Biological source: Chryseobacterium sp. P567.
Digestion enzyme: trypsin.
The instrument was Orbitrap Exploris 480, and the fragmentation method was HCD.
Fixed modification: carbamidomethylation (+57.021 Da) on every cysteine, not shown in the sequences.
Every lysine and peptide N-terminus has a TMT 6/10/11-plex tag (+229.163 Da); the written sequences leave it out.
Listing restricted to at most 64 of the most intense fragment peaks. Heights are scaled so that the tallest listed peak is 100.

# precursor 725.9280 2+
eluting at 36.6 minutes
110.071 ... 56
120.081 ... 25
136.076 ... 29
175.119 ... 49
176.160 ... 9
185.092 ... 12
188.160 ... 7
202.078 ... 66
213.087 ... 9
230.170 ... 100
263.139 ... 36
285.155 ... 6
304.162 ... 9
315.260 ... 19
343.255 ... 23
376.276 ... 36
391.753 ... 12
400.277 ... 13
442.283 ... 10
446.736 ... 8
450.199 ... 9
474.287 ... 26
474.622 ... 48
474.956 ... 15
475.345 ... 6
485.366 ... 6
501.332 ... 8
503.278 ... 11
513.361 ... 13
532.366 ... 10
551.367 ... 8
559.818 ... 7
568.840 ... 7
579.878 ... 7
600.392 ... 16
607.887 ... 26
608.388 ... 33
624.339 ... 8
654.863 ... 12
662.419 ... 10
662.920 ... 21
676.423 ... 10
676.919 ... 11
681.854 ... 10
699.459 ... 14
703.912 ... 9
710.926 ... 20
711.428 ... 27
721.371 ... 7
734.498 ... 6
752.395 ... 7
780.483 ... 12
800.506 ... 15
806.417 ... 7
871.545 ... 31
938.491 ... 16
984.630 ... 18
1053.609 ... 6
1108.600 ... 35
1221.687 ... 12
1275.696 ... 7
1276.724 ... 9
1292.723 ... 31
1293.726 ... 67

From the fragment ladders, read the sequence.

The precursor ion (m/z 725.9280, charge 2+) has a neutral mass of 1449.841 Da.

y ladder, starting at 19.018 for water plus a proton, read from the C-terminus:
y1 175.119: +156.101 = R
y2 304.162: +129.043 = E
y ion 752.395: +448.233 = a stretch of undetermined residues
y ion 938.491: +186.096 = a gap that could be W, or S + V
y ion 1108.600: +170.109 = a gap that could be A + V, or G + L/I
MH+ minus the last y ion: 342.25 = L/I with the terminal +229.16

b fragments, read from the N-terminus, starting with one proton (1.007):
b1 343.255: +342.248 = L/I with the terminal +229.16
b2 400.277: +57.022 = G
b3 513.361: +113.084 = L/I
b4 600.392: +87.031 = S
b5 699.459: +99.067 = V
b6 800.506: +101.047 = T
b7 871.545: +71.039 = A
b8 984.630: +113.085 = L/I
Step from the last b ion to MH+ less water: 448.21 = a stretch of undetermined residues

The complement of y 304.162 lies 163.06 from b 984.630: Y

The match is LGLSVTAIYER (calculated mass 1449.839 Da). The masses do not tell L from I, so that choice is not read from the ladders.

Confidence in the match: 0.99
Peak labels: immonium Y (136.08); y1 (175.12); cleaved tag (230.17); y2 (304.16); a1 (315.26); b1 (343.26); b2 (400.28); y3-17 (450.20); a3 (485.37); b3 (513.36); b4 (600.39); b5 (699.46); y6 (752.40); b6 (800.51); b7 (871.55); y8 (938.49); b8 (984.63); y10 (1108.60)